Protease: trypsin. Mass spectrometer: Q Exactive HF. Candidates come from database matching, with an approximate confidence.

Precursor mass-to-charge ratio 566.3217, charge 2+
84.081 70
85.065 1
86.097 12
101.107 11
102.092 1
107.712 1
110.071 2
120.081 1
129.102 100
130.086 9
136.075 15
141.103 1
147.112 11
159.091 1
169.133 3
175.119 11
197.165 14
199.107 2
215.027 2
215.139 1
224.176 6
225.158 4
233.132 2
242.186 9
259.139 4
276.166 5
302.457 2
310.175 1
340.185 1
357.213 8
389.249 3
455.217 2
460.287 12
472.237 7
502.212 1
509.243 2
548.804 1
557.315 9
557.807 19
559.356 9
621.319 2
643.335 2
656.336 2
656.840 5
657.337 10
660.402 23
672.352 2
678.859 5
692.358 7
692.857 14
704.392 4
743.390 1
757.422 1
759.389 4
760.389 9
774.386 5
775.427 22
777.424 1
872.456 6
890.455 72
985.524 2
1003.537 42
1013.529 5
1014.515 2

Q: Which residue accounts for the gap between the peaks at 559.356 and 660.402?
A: Between the peaks lies a gap of 101.046, matching threonine (T), for which the residue mass is 101.048.

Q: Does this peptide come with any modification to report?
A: No, none to report.

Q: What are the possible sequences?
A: KLDDTVAITR
Match probability: 0.99
Other candidates: none found

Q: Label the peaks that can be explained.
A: 84.081 -> immonium K-NH3, 86.097 -> immonium L/I, 101.107 -> a1, 175.119 -> y1, 215.139 -> internal IT, 224.176 -> b2-H2O, 225.158 -> b2-NH3, 242.186 -> b2, 259.139 -> y2-NH3, 276.166 -> y2, 340.185 -> b3-NH3, 357.213 -> b3, 389.249 -> y3, 455.217 -> b4-NH3, 460.287 -> y4, 472.237 -> b4, 557.315 -> parent-H2O^2, 557.807 -> parent-NH3^2, 559.356 -> y5, 660.402 -> y6, 672.352 -> b6, 743.390 -> b7, 757.422 -> y7-H2O, 775.427 -> y7, 890.455 -> y8, 985.524 -> y9-H2O, 1003.537 -> y9

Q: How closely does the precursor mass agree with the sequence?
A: Calculated m/z: 566.3220; error: -0.6 ppm.